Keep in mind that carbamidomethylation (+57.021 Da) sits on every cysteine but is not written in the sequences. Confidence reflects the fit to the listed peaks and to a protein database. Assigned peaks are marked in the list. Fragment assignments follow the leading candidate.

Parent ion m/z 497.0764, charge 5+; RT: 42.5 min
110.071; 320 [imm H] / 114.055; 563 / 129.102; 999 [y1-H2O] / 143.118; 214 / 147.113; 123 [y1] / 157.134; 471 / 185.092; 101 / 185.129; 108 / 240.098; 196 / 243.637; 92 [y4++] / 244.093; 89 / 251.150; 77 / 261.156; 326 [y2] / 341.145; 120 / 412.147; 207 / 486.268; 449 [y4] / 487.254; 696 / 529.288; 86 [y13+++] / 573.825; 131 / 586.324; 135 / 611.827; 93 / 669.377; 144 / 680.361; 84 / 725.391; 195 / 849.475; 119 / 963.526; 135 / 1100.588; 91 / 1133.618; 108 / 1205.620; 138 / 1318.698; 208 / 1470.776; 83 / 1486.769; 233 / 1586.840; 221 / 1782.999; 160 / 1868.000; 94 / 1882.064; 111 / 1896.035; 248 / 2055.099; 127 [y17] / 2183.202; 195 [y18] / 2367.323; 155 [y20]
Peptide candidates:
  [+43.0058]-AALKDQLIHNLLKEEHVPQNK (very low)
  AALK[+43.0058]DQLIHNLLKEEHVPQNK (very low)
These differ only in where the modification sits.

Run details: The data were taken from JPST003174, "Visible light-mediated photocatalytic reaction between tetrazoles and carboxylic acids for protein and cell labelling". The sample: material: aldolase protein. The proteins had been digested by trypsin. Fragmentation = HCD.